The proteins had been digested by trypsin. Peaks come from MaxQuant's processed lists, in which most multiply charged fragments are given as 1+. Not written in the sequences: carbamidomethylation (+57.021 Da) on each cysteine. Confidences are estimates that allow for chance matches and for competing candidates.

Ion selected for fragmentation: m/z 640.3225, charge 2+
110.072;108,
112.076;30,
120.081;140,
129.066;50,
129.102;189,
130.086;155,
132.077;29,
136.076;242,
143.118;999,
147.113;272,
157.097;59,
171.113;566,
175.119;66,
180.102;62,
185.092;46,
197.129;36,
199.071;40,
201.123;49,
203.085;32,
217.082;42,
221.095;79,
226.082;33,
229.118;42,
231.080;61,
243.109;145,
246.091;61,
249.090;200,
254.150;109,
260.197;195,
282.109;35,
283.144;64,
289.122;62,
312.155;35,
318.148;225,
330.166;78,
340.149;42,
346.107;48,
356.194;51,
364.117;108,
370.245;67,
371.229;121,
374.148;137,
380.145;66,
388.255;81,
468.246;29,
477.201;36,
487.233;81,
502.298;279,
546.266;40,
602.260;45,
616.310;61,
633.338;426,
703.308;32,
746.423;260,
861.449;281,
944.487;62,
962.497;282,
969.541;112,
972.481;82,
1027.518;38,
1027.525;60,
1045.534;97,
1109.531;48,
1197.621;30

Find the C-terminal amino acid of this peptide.
That is lysine (K).

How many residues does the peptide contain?
Peptide length = 11 residues.

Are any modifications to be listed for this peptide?
Yes, list oxidation on M3.

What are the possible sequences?
1) GIM[Oxidation]TDIMNQLK (prob. 99%)

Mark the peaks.
a2 at 143.118; b2 at 171.113; y5 at 633.338; y8 at 962.497; y7 at 861.449; y4 at 502.298; y1 at 147.113; y6 at 746.423; b3 at 318.148; internal M[Oxidation]T at 249.090; y2 at 260.197; y1-H2O at 129.102; y1-NH3 at 130.086; internal NQ at 243.109; internal MNQ at 374.148; y3-NH3 at 371.229; b3-CH4SO at 254.150; internal M[Oxidation]TD at 364.117; y9-CH4SO at 1045.534; y3 at 388.255; internal IMNQ at 487.233; internal M[Oxidation]T-CO at 221.095; internal TDI at 330.166; y3-H2O at 370.245; y8-H2O at 944.487; y5-NH3 at 616.310; internal M[Oxidation]T-H2O at 231.080; internal MN at 246.091; internal NQL at 356.194; internal DI-CO at 201.123; y9 at 1109.531; internal M[Oxidation]TD-H2O at 346.107; internal DI at 229.118; internal TD at 217.082; internal TD-H2O at 199.071; y9-H2O++ at 546.266; internal IM[Oxidation]TD at 477.201; internal TDI-H2O at 312.155

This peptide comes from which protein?
SFRICE_035941 (SFRICE_035941, A0A2H1X3H1, Spodoptera frugiperda), residues 446 to 456.

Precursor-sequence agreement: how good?
From the calculated m/z, 640.3229, an error of -0.6 ppm follows.

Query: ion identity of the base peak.
The annotation at m/z 143.118 is a2, which stands for the first 2 residues (GI), charge 1+, minus CO.

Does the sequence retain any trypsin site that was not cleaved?
None present.